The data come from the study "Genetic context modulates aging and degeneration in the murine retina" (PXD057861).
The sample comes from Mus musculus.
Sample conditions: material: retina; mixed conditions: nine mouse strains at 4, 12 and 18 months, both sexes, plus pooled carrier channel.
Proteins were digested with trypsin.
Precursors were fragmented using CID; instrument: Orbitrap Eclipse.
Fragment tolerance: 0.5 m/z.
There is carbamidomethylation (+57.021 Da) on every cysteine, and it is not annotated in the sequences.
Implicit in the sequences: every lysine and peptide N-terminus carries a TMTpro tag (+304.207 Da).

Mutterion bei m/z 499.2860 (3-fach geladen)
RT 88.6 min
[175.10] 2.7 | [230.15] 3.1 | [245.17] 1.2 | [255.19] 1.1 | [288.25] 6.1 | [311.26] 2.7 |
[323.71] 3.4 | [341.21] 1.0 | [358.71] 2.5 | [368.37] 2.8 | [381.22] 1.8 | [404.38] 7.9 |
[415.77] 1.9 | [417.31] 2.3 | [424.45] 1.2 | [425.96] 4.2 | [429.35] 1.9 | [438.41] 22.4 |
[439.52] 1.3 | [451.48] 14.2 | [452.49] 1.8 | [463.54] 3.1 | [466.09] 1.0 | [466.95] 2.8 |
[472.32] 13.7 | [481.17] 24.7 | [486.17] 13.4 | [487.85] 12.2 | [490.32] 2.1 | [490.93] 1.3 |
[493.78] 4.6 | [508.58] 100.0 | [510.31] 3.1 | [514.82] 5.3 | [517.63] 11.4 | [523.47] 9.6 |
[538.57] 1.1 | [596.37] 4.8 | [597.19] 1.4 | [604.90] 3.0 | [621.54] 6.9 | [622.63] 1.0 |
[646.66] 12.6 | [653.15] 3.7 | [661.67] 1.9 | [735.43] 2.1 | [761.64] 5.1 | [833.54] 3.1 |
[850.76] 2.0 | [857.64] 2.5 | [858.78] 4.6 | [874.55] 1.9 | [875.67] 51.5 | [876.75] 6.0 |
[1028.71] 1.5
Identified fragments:
  175.10 y1
  288.25 y2
  451.48 y3
  508.58 y4
  621.54 y5
  735.43 y6
  368.37 y6 2+
  850.76 y7
  425.96 y7 2+
  404.38 b1
  517.63 b2
  646.66 b3
  761.64 b4
  875.67 b5
  438.41 b5 2+
  523.47 b7 2+
  857.64 b5-H2O
  486.17 b6-H2O 2+
  452.49 y3 isotope
  622.63 y5 isotope
  876.75 b5 isotope
Ranked matches:
1) VLEDNIGYLR 99%
Mods: only the fixed ones; Precursor mass error: -0.3 ppm; Explained intensity: 69%; Bond coverage: 9 of 9; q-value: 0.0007; Species: Mus musculus; Observed mass: 1494.836 Da; Specificity: one end was not made by the enzyme; Order taken from the database: none